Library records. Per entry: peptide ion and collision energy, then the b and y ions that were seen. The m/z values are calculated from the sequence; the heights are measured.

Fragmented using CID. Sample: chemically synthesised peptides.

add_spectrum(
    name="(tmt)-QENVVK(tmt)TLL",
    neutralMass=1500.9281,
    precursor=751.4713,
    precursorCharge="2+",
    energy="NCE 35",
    mzs=np.array([358.229,487.271,572.861,578.858,601.314,629.382,685.924,700.383,703.492,799.451,802.560,901.628,1015.671,1144.714,1156.709]),
    intensities=np.array([22,35,1,69,26,85,100,33,36,33,31,14,35,26,1]),
    annotation=["b1","b2","y8^2+","b6^2+","b3","b7^2+","b8^2+","b4","y4","b5","y5","y6","y7","y8","b6"]
)

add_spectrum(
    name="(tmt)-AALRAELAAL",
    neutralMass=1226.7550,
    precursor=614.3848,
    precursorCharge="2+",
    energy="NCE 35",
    mzs=np.array([203.139,301.207,356.737,372.244,387.260,421.258,464.285,477.800,485.328,513.319,516.303,548.837,587.340,641.430,712.467,743.441,841.509,856.525,927.562,954.593,1025.630,1096.668]),
    intensities=np.array([2,6,1,5,1,31,5,20,8,60,2,100,5,2,1,3,4,4,9,5,6,3]),
    annotation=["y2","b1","b5^2+","b2","y4","b6^2+","y9^2+","b7^2+","b3","b8^2+","y5","b9^2+","y6","b4","b5","y7","b6","y8","y9","b7","b8","b9"]
)

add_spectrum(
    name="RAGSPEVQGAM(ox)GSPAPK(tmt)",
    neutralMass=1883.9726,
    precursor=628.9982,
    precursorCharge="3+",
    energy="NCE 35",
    mzs=np.array([237.168,321.213,364.729,372.199,376.276,393.240,441.725,466.757,469.252,473.328,477.244,502.276,530.787,544.366,550.761,579.272,594.816,598.294,622.788,641.418,644.350,671.314,697.363,706.833,728.450,755.359,757.398,785.472,825.421,882.443,932.507,953.480,1100.515,1244.569]),
    intensities=np.array([6,31,3,3,5,2,1,4,1,62,4,2,10,7,23,8,8,5,7,100,1,3,16,55,2,1,3,8,7,1,2,5,3,15]),
    annotation=["y2^2+","y4^2+","y5^2+","b4","y1","y6^2+","b9^2+","y7^2+","b5","y2","b10^2+","y8^2+","y9^2+","y3","b11^2+","b12^2+","y10^2+","b6","b13^2+","y4","y11^2+","b14^2+","b7","b15^2+","y5","b16^2+","y13^2+","y6","b8","b9","y7","b10","b11","b13"]
)

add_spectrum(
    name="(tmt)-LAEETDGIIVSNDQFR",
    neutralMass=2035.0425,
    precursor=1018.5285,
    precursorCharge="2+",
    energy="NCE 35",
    mzs=np.array([322.187,343.254,414.291,450.246,543.334,565.273,672.377,679.316,766.348,773.424,865.416,888.451,945.473,978.500,1058.557,1091.584,1148.606,1171.641,1263.633,1270.709,1357.741,1364.680,1471.784,1493.723,1586.811,1622.766,1693.803,1861.938]),
    intensities=np.array([2,11,10,25,16,2,17,4,22,12,17,91,17,27,31,4,100,21,10,19,3,13,2,12,17,7,10,3]),
    annotation=["y2","b1","b2","y3","b3","y4","b4","y5","y6","b5","y7","b6","b7","y8","b8","y9","y10","b9","y11","b10","b11","y12","b12","y13","b13","y14","y15","b15"]
)

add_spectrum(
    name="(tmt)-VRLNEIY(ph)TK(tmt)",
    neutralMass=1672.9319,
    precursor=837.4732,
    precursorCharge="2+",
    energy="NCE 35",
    mzs=np.array([329.239,376.276,477.323,477.800,485.340,538.765,598.424,599.315,649.839,673.358,712.467,720.353,841.509,954.593,962.480,1076.523,1189.607,1197.623,1298.671,1345.708]),
    intensities=np.array([18,52,34,7,55,15,32,12,15,64,100,65,57,61,2,62,73,29,23,9]),
    annotation=["b1","y1","y2","b6^2+","b2","y6^2+","b3","b7^2+","b8^2+","y8^2+","b4","y3","b5","b6","y5","y6","y7","b7","b8","y8"]
)

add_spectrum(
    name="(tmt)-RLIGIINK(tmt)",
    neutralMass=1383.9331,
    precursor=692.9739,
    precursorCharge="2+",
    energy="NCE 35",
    mzs=np.array([335.234,376.276,386.271,387.258,391.776,443.800,448.318,490.319,499.355,500.342,505.340,603.403,612.439,669.461,716.487,773.508,782.545,886.592,895.629,999.676,1009.672]),
    intensities=np.array([1,66,47,7,2,1,5,55,12,6,18,64,19,22,15,81,29,53,32,100,45]),
    annotation=["b4^2+","y1","b1","y5^2+","b5^2+","y6^2+","b6^2+","y2","b2","y7^2+","b7^2+","y3","b3","b4","y4","y5","b5","y6","b6","y7","b7"]
)

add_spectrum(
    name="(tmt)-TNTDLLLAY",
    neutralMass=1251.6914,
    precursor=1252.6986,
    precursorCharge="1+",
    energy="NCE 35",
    mzs=np.array([445.261,546.308,661.335,774.419,887.504,1000.588,1071.625]),
    intensities=np.array([2,2,46,36,75,100,93]),
    annotation=["b2","b3","b4","b5","b6","b7","b8"]
)

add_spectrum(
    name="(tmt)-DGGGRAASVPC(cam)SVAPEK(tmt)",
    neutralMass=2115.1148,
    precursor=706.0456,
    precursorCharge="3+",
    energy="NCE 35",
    mzs=np.array([301.689,336.685,345.197,376.276,407.722,451.238,500.772,505.318,516.262,549.299,558.800,602.371,629.314,672.363,673.408,722.887,743.400,757.883,772.477,806.409,814.437,857.959,859.509,870.930,886.470,901.469,1000.537,1019.539,1116.592,1344.653,1443.721,1444.767,1514.758]),
    intensities=np.array([9,5,10,26,1,7,8,9,3,6,4,99,17,24,70,59,5,100,8,2,1,3,11,15,28,4,20,3,15,1,2,2,5]),
    annotation=["y3^2+","b5^2+","b1","y1","b7^2+","b8^2+","b9^2+","y2","b4","b10^2+","y8^2+","y3","b11^2+","b5","y4","y12^2+","b6","b14^2+","y5","b15^2+","b7","y15^2+","y6","b16^2+","y16^2+","b8","b9","y7","y8","b12","b13","y12","b14"]
)